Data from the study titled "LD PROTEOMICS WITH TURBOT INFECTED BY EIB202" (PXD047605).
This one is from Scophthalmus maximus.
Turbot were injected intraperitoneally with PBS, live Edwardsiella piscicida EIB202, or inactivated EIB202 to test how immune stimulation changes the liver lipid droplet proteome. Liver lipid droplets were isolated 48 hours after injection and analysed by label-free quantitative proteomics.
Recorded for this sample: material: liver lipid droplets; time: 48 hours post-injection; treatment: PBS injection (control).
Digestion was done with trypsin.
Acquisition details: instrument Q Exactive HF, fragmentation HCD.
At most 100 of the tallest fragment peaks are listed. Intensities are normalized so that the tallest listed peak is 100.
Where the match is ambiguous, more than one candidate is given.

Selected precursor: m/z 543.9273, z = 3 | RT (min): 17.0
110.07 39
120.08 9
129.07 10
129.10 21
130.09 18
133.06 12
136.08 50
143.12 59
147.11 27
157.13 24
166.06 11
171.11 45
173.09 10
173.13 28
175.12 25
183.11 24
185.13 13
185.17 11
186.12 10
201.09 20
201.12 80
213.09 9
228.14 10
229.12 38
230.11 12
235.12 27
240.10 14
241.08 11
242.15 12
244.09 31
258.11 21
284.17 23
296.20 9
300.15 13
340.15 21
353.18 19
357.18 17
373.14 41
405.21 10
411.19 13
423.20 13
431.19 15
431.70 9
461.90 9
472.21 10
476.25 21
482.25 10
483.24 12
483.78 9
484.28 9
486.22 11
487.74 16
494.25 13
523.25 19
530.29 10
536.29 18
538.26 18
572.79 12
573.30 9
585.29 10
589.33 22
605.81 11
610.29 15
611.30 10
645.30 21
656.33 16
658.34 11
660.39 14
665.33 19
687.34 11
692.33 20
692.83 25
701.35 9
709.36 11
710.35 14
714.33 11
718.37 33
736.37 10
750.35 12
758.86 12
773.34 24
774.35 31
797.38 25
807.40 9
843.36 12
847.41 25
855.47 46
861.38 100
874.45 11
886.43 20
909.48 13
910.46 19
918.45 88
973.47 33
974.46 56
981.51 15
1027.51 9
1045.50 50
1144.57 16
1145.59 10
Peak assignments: {"147.11": "y_1 +K", "284.17": "y_2 +H", "645.30": "y_5 +DM(ox)V", "774.35": "y_6 +E", "861.38": "y_7 +S", "431.19": "y_7^2", "974.46": "y_8 +L", "487.74": "y_8^2", "1045.50": "y_9 +A", "523.25": "y_9^2", "1144.57": "y_10 +V", "572.79": "y_10^2", "758.86": "y_13^2 +DQE", "229.12": "b_2 +LD", "357.18": "b_3 +Q", "486.22": "b_4 +E", "585.29": "b_5 +V", "656.33": "b_6 +A", "129.10": "y_1-H2O", "130.09": "y_1-NH3", "710.35": "y_6-CH4SO", "797.38": "y_7-CH4SO", "843.36": "y_7-H2O", "910.46": "y_8-CH4SO", "981.51": "y_9-CH4SO", "692.33": "y_12-H2O^2", "692.83": "y_12-NH3^2", "340.15": "b_3-NH3", "201.12": "a_2", "538.26": "p-NH3^3", "300.15": "int. EVA", "373.14": "int. DQE", "110.07": "imm(H)"}
Likeliest peptide: LDQEVALSEDM(ox)VHK
Assignment confidence: 0.90
PTMs: oxidation on M11 | Formula: C68H112N18O26S | Theoretical neutral mass: 1628.7716 Da | Error: -7.1 ppm | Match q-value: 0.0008 | Precursor neutral mass: 1628.760 Da | Order taken from the database: D10-V12